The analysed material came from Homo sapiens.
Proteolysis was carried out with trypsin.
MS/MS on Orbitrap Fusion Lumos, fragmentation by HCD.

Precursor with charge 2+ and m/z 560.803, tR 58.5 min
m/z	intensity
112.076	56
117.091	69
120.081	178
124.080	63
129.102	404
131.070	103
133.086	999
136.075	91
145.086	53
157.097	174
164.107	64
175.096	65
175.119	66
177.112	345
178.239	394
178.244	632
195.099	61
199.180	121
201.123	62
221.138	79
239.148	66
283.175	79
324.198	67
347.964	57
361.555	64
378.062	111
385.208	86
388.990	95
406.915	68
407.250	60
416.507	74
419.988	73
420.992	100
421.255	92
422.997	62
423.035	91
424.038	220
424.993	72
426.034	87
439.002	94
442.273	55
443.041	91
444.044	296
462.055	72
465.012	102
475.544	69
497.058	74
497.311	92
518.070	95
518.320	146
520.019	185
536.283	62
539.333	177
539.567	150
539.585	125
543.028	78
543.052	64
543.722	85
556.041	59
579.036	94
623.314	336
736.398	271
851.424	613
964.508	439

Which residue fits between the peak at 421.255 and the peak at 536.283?
Observed difference: 115.028. Matching residue: aspartate (D). Residue mass: 115.027.

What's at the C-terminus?
Arginine (R).

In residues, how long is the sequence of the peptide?
9 residues in total.

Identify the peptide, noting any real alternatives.
(+43.01)-IIDISDVFR (fairly high)

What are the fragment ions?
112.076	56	n/a
117.091	69	n/a
120.081	178	immonium F
124.080	63	n/a
129.102	404	a1
131.070	103	n/a
133.086	999	n/a
136.075	91	n/a
145.086	53	n/a
157.097	174	b1
164.107	64	n/a
175.096	65	n/a
175.119	66	y1
177.112	345	n/a
178.239	394	n/a
178.244	632	n/a
195.099	61	n/a
199.180	121	n/a
201.123	62	n/a
221.138	79	n/a
239.148	66	n/a
283.175	79	n/a
324.198	67	n/a
347.964	57	n/a
361.555	64	n/a
378.062	111	n/a
385.208	86	b3
388.990	95	n/a
406.915	68	n/a
407.250	60	n/a
416.507	74	n/a
419.988	73	n/a
420.992	100	n/a
421.255	92	y3
422.997	62	n/a
423.035	91	n/a
424.038	220	n/a
424.993	72	n/a
426.034	87	n/a
439.002	94	n/a
442.273	55	n/a
443.041	91	n/a
444.044	296	n/a
462.055	72	n/a
465.012	102	n/a
475.544	69	n/a
497.058	74	n/a
497.311	92	n/a
518.070	95	n/a
518.320	146	n/a
520.019	185	n/a
536.283	62	y4
539.333	177	n/a
539.567	150	n/a
539.585	125	n/a
543.028	78	n/a
543.052	64	n/a
543.722	85	n/a
556.041	59	n/a
579.036	94	n/a
623.314	336	y5
736.398	271	y6
851.424	613	y7
964.508	439	y8

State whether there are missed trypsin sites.
There are none.

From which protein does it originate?
Aspartate--tRNA ligase, mitochondrial (DARS2, Q6PI48), residues 341 to 349.